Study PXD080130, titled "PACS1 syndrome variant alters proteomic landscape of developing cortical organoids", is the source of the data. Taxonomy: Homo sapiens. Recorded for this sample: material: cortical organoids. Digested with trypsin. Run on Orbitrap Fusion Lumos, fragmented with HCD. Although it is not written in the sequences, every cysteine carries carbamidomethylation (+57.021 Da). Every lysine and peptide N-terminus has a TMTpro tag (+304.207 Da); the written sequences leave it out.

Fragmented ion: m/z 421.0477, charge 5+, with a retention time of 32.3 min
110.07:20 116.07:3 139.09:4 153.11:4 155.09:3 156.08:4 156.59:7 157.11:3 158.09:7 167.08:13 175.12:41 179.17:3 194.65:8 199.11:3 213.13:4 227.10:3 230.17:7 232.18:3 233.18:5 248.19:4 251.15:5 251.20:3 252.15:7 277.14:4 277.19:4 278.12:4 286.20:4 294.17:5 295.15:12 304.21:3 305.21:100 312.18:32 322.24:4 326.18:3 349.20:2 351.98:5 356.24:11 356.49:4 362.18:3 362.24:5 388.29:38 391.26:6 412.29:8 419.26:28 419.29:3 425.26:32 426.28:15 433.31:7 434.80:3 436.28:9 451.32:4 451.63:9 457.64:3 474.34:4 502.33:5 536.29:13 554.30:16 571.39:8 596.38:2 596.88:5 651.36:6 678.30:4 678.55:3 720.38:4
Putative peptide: NKKS(ph)PEIHR
Match confidence: 99%
Chemical formula: C71[13C]21H157N20[15N]6O26P; Monoisotopic mass: 2100.2027 Da; Intensity explained: 60%; Cleavages seen: 7 of 8; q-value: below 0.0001; Source protein: Thyroid hormone receptor-associated protein 3 (THRAP3, Q9Y2W1); Location: 669-677; Protein's organism: Homo sapiens; Residues whose order the peaks leave open: K3-S4
Ion assignments: 110.07 (imm H); 156.59 (y_2(2+)); 157.11 (y_1-H2O); 158.09 (y_1-NH3); 175.12 (y_1); 199.11 (int. PE-CO); 213.13 (y_3(2+)); 227.10 (int. PE); 251.15 (int. IH); 294.17 (y_2-H2O); 295.15 (y_2-NH3); 305.21 (whole tag); 312.18 (y_2); 326.18 (y_5(2+)); 391.26 (a_1); 419.26 (b_1); 425.26 (y_3); 426.28 (b_2(2+)); 536.29 (y_4-H2O); 554.30 (y_4); 651.36 (y_5); 720.38 (y_6-H3PO4)